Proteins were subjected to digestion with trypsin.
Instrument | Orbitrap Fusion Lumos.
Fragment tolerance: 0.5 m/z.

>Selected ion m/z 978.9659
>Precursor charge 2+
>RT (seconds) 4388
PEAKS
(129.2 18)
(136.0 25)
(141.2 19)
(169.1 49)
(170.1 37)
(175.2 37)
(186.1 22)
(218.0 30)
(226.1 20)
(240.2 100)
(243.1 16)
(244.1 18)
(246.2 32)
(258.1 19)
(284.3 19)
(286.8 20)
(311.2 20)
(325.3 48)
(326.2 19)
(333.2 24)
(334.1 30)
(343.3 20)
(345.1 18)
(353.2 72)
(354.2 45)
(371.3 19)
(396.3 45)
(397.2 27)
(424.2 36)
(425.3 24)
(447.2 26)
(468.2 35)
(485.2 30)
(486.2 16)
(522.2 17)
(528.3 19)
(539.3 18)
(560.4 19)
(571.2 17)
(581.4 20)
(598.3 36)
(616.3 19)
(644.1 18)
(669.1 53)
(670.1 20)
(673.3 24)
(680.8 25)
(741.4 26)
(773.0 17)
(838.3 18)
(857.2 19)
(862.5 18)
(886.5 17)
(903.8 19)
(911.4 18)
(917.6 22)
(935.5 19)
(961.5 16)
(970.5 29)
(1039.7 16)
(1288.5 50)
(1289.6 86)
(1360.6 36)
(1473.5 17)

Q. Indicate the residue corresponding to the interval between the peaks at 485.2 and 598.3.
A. Delta = 113.1; match: leucine or isoleucine (L/I) (residue mass 113.1).

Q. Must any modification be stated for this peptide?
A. Yes, it has carbamidomethylation on C9.

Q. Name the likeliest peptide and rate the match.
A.
1. NMPAALAPC(+57.02)ENDLLNGTR, 0.99

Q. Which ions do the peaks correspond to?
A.
mz,ion
669.1,b(7)
1288.5,y(11)
325.3,b(3)-H2O
396.3,b(4)-H2O
175.2,y(1)
598.3,b(6)
468.2,b(5)-NH3
246.2,b(2)
218.0,a(2)
485.2,b(5)
447.2,y(4)
673.3,y(6)
333.2,y(3)
581.4,b(6)-NH3
670.1,b(7) 13C
343.3,b(3)
560.4,y(5)
258.1,y(2)-H2O

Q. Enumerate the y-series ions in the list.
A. y1, y3, y4, y5, y6 and y11.

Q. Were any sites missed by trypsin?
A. No missed cleavages.

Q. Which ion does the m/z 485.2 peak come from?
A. m/z 485.2, ion b(5), the first 5 residues (NMPAA), charge 1+.